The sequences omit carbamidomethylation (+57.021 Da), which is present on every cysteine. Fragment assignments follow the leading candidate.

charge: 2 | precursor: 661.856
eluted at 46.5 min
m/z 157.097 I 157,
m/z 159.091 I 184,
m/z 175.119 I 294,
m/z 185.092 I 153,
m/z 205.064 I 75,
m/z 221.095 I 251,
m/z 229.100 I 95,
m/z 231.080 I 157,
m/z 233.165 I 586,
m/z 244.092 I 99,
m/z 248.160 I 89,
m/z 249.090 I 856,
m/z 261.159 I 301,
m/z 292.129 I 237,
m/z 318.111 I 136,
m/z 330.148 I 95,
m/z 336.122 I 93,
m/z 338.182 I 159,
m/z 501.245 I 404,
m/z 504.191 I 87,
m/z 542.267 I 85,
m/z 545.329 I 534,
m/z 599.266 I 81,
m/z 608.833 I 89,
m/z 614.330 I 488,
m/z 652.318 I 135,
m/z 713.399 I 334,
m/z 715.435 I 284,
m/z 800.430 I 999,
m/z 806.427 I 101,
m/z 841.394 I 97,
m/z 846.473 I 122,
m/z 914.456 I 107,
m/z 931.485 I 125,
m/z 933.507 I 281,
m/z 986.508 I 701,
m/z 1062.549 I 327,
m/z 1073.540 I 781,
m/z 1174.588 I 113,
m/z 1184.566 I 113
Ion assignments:
m/z 233.165: a2
m/z 261.159: b2
m/z 545.329: y4
m/z 715.435: y6
m/z 846.473: y7
m/z 933.507: y8
m/z 1062.549: y9
Likeliest peptide: FLESMGLPK[hydroxyisobutyryl]SK [leaning] / FLESMGLPKSK[hydroxyisobutyryl] [doubtful]
Localization is not certain.
Neutral mass: 1321.697 Da

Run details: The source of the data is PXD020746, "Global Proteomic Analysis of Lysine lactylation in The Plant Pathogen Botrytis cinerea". Proteome-wide survey of lysine lactylation in the necrotrophic plant pathogen Botrytis cinerea. Mycelial proteins from a pooled set of cultures were digested, lactylated peptides were enriched with a pan anti-lactyllysine antibody and identified by LC-MS/MS; there is no comparison between conditions. Experimental condition: organism: Botrytis cinerea; strain: B05.10; material: mycelium; genotype: wild type; medium: YEPD; extract: anti-lactyllysine enriched tryptic peptides. Proteolysis: trypsin. For these measurements the instrument was Q Exactive HF and fragmentation was done by HCD.